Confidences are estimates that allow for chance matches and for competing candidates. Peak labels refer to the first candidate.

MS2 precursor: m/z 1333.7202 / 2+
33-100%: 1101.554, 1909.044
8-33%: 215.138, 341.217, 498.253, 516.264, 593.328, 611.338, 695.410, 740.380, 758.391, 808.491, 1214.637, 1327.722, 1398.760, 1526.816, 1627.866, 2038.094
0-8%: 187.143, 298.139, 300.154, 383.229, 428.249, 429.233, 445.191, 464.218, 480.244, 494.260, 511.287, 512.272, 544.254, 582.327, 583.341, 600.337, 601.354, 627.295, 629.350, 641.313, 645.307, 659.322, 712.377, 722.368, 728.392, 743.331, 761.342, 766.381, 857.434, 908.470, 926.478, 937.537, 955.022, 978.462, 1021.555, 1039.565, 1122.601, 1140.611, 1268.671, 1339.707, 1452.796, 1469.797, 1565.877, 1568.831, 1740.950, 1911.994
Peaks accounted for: {"187.14": "a2", "215.14": "b2", "298.14": "internal-EPA", "341.22": "y3", "383.23": "internal-PALT", "428.25": "y4", "429.23": "b4", "445.19": "internal-DSIE", "498.25": "b5-H2O", "511.29": "y5-H2O", "512.27": "y5-NH3", "516.26": "b5", "582.33": "y6-H2O", "600.34": "y6", "601.35": "a6", "611.34": "b6-H2O", "629.35": "b6", "728.39": "y7", "740.38": "b7-H2O", "758.39": "b7", "857.43": "y8", "908.47": "b9-H2O", "926.48": "b9", "955.02": "y19++", "1021.56": "b10-H2O", "1039.57": "b10", "1101.55": "y10", "1122.60": "b11-H2O", "1140.61": "b11", "1214.64": "y11", "1268.67": "b13", "1327.72": "y12", "1339.71": "b14", "1398.76": "y13", "1452.80": "b15", "1469.80": "y14", "1526.82": "y15", "1565.88": "b16", "1627.87": "y16", "1740.95": "y17", "1909.04": "y19", "2038.09": "y20"}
Sequence: TIVDSIEPALTGAALIPFEQATSPPK - 99%
Modified residues: none
Theoretical neutral mass: 2665.4214 Da
Intensity explained: 82%
Measured neutral mass: 2665.426 Da

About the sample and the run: Digestion was done with trypsin. Which instrument and fragmentation? Q Exactive and HCD.